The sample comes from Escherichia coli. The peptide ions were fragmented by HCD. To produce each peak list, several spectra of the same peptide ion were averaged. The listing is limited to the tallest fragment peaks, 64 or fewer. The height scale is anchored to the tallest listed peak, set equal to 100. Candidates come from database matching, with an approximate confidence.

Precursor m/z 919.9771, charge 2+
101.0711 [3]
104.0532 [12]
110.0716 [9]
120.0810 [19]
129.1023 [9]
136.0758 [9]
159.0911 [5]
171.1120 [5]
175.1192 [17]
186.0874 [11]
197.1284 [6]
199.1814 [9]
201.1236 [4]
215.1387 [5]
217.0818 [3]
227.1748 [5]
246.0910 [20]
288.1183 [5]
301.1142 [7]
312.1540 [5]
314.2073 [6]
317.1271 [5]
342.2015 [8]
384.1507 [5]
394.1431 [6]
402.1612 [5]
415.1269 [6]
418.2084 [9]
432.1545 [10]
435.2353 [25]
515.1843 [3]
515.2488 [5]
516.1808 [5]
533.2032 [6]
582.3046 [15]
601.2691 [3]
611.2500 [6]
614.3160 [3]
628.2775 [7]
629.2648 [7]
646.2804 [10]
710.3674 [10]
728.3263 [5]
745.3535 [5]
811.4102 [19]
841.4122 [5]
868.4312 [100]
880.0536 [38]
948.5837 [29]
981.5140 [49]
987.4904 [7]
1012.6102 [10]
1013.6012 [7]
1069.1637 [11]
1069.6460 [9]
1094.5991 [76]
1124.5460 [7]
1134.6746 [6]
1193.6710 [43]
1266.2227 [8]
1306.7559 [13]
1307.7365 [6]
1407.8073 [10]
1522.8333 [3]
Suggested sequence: MNADTLVLLGTQFPYR
Reliability: 98%
Formula: C83H131N21O24S
Cleavages seen: 13 of 15
Organism: Escherichia coli
Order taken from the database: M1-N2, P14-Y15
Peak identities: 101.0711 [imm. Q] | 104.0532 [imm. M] | 120.0810 [imm. F] | 136.0758 [imm. Y] | 171.1120 [int LG] | 175.1192 [y1] | 186.0874 [int NA] | 197.1284 [int TL-H2O] | 199.1814 [int LL-CO] | 215.1387 [int TL] | 217.0818 [int DT] | 227.1748 [int LL] | 246.0910 [b2] | 288.1183 [int ADT] | 301.1142 [int NAD] | 314.2073 [int TLV] | 317.1271 [b3] | 402.1612 [int NADT] | 415.1269 [b4-NH3] | 418.2084 [y3-NH3] | 432.1545 [b4] | 435.2353 [y3] | 516.1808 [b5-NH3] | 533.2032 [b5] | 582.3046 [y4] | 628.2775 [b6-H2O] | 629.2648 [b6-NH3] | 646.2804 [b6] | 710.3674 [y5] | 728.3263 [b7-NH3] | 745.3535 [b7] | 811.4102 [y6] | 841.4122 [b8-NH3] | 868.4312 [y7] | 981.5140 [y8] | 1094.5991 [y9] | 1193.6710 [y10] | 1306.7559 [y11] | 1407.8073 [y12] | 1522.8333 [y13]